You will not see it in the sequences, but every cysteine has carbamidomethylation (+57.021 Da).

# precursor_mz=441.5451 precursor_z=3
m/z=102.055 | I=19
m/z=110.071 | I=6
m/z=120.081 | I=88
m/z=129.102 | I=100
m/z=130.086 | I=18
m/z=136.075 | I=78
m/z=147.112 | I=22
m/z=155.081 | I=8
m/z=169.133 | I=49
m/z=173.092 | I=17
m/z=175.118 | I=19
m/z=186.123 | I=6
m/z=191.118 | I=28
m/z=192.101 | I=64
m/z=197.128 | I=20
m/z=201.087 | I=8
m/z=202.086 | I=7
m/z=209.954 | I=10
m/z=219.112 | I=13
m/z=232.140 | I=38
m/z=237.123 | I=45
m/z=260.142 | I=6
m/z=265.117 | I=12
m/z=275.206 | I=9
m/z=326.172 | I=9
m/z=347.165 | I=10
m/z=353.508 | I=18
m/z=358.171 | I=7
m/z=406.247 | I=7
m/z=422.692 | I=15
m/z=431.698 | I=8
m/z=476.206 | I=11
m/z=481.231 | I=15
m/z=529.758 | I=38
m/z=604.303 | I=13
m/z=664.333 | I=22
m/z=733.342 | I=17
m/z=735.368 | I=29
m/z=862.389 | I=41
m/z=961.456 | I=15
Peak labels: 175.118 = y(1) +R; 232.140 = y(2) +G; 347.165 = y(3) +N[Deamidated]; 476.206 = y(4) +Q[Deamidated]; 604.303 = y(5) +K; 733.342 = y(6) +E; 862.389 = y(7) +E; 431.698 = y(7)²⁺; 961.456 = y(8) +V; 481.231 = y(8)²⁺; 529.758 = y(9)²⁺ +P; 353.508 = y(9)³⁺; 265.117 = b(2) +YT; 358.171 = y(6)-H2O²⁺; 422.692 = y(7)-H2O²⁺; 237.123 = a(2); 326.172 = int. PVE; 102.055 = imm E; 136.075 = imm Y
Call: YTPVEEKQ[Deamidated]N[Deamidated]GR
Posterior probability: 99%
Could also be: -
Formula: C56H87N15O22 | Calculated monoisotopic mass: 1321.6150 Da | Precursor error: -1.2 ppm | Intensity explained: 44% | Bonds covered: 9 of 10 | Precursor neutral mass: 1321.613 Da | Residues whose order the peaks leave open: Y1-T2

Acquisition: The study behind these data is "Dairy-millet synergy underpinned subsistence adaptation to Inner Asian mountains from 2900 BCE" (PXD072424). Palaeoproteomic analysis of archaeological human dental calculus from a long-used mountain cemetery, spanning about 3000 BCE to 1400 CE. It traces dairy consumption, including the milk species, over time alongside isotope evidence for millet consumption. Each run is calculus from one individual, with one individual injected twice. Recorded for this sample: organism: Homo sapiens; material: dental calculus; extract: EDTA demineralization, FASP tryptic digest. Enzymatic digestion was performed using trypsin. Instrument of acquisition: Q Exactive HF.